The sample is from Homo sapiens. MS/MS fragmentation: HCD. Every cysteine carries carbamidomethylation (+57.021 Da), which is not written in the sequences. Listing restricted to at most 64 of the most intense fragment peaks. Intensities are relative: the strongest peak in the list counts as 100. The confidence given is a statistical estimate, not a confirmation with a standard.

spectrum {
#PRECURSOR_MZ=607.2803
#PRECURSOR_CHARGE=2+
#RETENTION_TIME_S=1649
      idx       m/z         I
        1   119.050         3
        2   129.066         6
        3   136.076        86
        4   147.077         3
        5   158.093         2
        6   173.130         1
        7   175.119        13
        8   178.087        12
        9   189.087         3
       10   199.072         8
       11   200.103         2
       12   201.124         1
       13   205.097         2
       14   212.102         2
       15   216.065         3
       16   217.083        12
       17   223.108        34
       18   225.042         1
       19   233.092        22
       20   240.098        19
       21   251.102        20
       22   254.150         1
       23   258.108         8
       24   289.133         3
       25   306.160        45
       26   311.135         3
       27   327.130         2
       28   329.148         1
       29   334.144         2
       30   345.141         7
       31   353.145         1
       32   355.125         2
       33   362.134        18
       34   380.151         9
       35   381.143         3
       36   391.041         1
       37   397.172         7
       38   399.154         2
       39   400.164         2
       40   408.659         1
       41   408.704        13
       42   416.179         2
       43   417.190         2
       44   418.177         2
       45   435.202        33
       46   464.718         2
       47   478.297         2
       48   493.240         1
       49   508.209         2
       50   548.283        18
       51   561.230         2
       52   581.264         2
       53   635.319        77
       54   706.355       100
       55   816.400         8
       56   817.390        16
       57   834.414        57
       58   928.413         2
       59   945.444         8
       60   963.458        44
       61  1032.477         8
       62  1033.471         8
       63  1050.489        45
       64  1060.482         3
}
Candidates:
1. YSEQASLEMR (weak)
2. YSEQASIEMR (weak)
The sequence fits with Ile and with Leu.
Matched peaks (best match):
136.076  immonium Y
158.093  y1-NH3
173.130  internal-SL-CO
175.119  y1
189.087  internal-SE-CO
199.072  internal-SE-H2O
200.103  internal-QA
201.124  internal-SL
217.083  internal-SE
223.108  a2
233.092  b2-H2O
240.098  internal-EQ-H2O
251.102  b2
258.108  internal-EQ
289.133  y2-NH3
306.160  y2
311.135  internal-EQA-H2O
327.130  internal-SEQ-H2O
329.148  internal-EQA
345.141  internal-SEQ
362.134  b3-H2O
408.704  y7-H2O^2
416.179  internal-SEQA
417.190  y3-H2O
418.177  y3-NH3
435.202  y3
508.209  b4
548.283  y4
561.230  b5-H2O
635.319  y5
706.355  y6
816.400  y7-H2O
817.390  y7-NH3
834.414  y7
945.444  y8-H2O
963.458  y8
1032.477  y9-H2O
1033.471  y9-NH3
1050.489  y9